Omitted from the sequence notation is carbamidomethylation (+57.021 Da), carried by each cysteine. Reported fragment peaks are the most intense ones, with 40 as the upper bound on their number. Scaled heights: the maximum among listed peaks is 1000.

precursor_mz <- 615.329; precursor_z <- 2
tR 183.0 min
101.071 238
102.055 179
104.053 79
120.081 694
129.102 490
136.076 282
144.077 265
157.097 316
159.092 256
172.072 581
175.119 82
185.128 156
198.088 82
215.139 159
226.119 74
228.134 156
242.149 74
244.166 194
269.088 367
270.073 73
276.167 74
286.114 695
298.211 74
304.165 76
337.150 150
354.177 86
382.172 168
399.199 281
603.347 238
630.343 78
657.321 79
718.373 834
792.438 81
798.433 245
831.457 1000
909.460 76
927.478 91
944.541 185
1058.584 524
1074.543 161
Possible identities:
- [+43.0058]-QNLLDDLVTR - 0.99
Modified residues: carbamylation on the N-terminus | Elemental formula: C51H88N16O19 | Calculated monoisotopic mass: 1228.6412 Da | Species: Homo sapiens
Peak annotations: 175.119 y1 | 276.167 y2 | 603.347 y5 | 718.373 y6 | 831.457 y7 | 944.541 y8 | 1058.584 y9 | 172.072 b1 | 286.114 b2 | 399.199 b3 | 269.088 b2-NH3 | 382.172 b3-NH3 | 144.077 a1 | 228.134 internal-NL | 101.071 immonium Q

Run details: The sample derives from Homo sapiens. Conditions of this sample: material: cells; strain: 143B.TK- and its rho0 derivative (mixed); method: SILAC labelling, Q Exactive; silac mix: rho0 cells versus parental 143B.TK- cells. The peptides result from digestion with trypsin. Ions fragmented via HCD.